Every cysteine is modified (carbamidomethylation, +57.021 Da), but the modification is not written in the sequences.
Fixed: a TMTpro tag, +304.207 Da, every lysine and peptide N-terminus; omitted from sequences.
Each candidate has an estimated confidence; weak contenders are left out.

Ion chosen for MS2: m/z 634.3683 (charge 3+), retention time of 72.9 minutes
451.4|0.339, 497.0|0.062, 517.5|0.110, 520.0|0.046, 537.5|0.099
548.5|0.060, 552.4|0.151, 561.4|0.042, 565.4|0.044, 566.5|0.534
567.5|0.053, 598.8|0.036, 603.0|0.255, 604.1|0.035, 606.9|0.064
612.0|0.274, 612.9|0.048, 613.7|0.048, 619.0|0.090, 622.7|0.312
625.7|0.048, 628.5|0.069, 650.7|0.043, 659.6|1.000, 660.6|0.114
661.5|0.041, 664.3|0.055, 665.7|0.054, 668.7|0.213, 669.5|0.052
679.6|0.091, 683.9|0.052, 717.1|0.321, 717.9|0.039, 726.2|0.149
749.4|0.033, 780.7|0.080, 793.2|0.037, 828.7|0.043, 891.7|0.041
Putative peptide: IVPYNTETLDK, 99%
Precursor error: +1.5 ppm; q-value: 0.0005; Protein's organism: Homo sapiens; Observed mass: 1900.083 Da
Peak identities:
451.4|0.339 (y1), 497.0|0.062 (?), 517.5|0.110 (b2), 520.0|0.046 (?), 537.5|0.099 (?)
548.5|0.060 (y2-H2O), 552.4|0.151 (b7-H2O 2+), 561.4|0.042 (b7 2+), 565.4|0.044 (?), 566.5|0.534 (y2)
567.5|0.053 (y2 isotope), 598.8|0.036 (?), 603.0|0.255 (b8-H2O 2+), 604.1|0.035 (?), 606.9|0.064 (?)
612.0|0.274 (b8 2+), 612.9|0.048 (?), 613.7|0.048 (?), 619.0|0.090 (?), 622.7|0.312 (?)
625.7|0.048 (?), 628.5|0.069 (?), 650.7|0.043 (?), 659.6|1.000 (b9-H2O 2+), 660.6|0.114 (?)
661.5|0.041 (?), 664.3|0.055 (?), 665.7|0.054 (?), 668.7|0.213 (b9 2+), 669.5|0.052 (?)
679.6|0.091 (y3), 683.9|0.052 (?), 717.1|0.321 (b10-H2O 2+), 717.9|0.039 (?), 726.2|0.149 (b10 2+)
749.4|0.033 (?), 780.7|0.080 (y4), 793.2|0.037 (?), 828.7|0.043 (?), 891.7|0.041 (b5)

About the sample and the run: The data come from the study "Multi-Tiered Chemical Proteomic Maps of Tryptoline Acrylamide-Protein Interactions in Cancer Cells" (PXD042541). Organism(s): Homo sapiens. Recorded for this sample: strain: Ramos; material: cells. Proteins were subjected to digestion with trypsin. Precursor fragmentation: CID. Fragment tolerance: 0.5 m/z.